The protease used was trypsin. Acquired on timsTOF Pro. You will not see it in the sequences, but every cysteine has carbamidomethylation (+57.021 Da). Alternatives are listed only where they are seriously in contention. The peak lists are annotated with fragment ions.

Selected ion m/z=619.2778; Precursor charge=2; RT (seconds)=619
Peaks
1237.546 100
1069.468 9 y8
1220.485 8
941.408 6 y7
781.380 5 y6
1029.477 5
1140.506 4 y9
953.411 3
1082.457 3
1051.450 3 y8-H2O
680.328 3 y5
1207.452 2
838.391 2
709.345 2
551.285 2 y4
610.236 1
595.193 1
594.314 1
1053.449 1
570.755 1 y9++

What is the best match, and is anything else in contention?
{"PAQCTETQFR": 0.99}

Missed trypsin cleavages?
None.

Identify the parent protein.
Coatomer subunit beta (PDIGIT_LOCUS931, A0A9W4U2C7), residues 837 to 846.

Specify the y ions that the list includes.
y4, y5, y6, y7, y8 and y9.